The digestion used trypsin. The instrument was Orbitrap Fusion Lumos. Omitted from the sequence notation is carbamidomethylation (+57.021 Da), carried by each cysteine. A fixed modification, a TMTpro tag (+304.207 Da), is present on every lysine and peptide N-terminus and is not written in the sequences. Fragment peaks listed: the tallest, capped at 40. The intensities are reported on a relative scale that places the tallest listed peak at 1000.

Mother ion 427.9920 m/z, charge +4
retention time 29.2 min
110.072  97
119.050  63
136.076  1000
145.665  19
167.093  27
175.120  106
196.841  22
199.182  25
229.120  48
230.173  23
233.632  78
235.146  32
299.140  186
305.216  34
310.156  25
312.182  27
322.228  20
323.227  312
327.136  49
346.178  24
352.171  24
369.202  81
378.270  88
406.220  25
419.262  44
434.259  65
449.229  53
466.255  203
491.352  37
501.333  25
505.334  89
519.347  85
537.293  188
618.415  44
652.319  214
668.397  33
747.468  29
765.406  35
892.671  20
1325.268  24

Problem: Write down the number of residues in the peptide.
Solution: Number of residues: 12.

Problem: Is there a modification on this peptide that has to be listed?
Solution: Modifications to report: none.

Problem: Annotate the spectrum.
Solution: y1 +R = 175.120, y2 +H = 312.182, y3 +G = 369.202, y4 +P = 466.255, y4^2 = 233.632, y5 +A = 537.293, y6 +D = 652.319, y7 +I = 765.406, y4-17 = 449.229, internal ID = 229.120, H immonium = 110.072, Y immonium = 136.076, intact tag = 305.216

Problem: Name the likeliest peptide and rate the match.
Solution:
1. YYVTIIDAPGHR: confident